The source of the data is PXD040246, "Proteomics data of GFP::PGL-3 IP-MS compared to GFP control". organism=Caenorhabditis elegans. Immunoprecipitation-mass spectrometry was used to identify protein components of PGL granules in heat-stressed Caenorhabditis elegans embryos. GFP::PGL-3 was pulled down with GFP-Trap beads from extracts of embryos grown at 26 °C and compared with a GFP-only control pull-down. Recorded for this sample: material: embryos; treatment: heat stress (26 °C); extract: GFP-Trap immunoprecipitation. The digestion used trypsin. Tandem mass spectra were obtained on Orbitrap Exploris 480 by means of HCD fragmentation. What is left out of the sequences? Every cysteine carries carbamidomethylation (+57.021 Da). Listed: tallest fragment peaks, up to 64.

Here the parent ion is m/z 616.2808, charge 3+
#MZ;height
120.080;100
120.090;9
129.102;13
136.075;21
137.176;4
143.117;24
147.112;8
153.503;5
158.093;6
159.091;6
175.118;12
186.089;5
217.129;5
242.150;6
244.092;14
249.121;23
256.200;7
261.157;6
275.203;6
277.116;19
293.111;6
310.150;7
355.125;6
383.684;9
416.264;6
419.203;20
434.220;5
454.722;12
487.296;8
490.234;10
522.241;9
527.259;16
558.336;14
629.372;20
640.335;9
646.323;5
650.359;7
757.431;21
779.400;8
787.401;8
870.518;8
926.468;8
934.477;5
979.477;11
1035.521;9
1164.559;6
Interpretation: FEENYETFFIHENK (almost certain, 99%)
Chemical formula: C86H115N19O27 | Mass error: -0.2 ppm | Bonds covered: 9 of 13 | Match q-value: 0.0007 | Measured neutral mass: 1845.821 Da
Identified fragments: Imm-F = 120.080, y1-H2O+ = 129.102, Imm-Y = 136.075, y1+ = 147.112, int. EN = 244.092, a2+ = 249.121, y2+ = 261.157, b2+ = 277.116, int. YE = 293.111, y4+ = 527.259, y5+ = 640.335, y6+ = 787.401, y7+ = 934.477, y8+ = 1035.521, y9+ = 1164.559